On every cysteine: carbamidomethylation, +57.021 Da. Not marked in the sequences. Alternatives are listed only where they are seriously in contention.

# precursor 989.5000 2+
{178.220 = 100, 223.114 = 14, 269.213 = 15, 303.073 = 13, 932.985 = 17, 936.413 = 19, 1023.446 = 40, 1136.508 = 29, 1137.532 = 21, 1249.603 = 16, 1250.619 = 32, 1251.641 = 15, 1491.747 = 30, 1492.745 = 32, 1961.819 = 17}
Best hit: GTSQIK[GG]LLSSEDIEGMR (high, 90%)
Modified residues: a diglycine remnant of ubiquitin on K6; Matched intensity: 41%; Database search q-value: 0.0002; Protein match: Methionine aminopeptidase 1 (METAP1, P53582); Protein positions: 124-140; Observed mass: 1976.985 Da; Order taken from the database: G1-I5, S10-R17
Peaks accounted for: y9 at 1023.446, y12 iso1 at 1492.745, y12 at 1491.747, y10 at 1136.508, y8 at 936.413, y11 at 1249.603

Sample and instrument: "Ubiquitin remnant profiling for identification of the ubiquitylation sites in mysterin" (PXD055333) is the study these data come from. The sample derives from Homo sapiens. Sample conditions: strain: HEK293T; material: cells; genotype: mysterin RING finger and RZ finger mutant (H4014N/H4509A) overexpression; extract: K-ε-GG ubiquitin remnant peptide enrichment. Digestion of the proteins employed trypsin. Instrument: Orbitrap Fusion Lumos (fragmentation by HCD).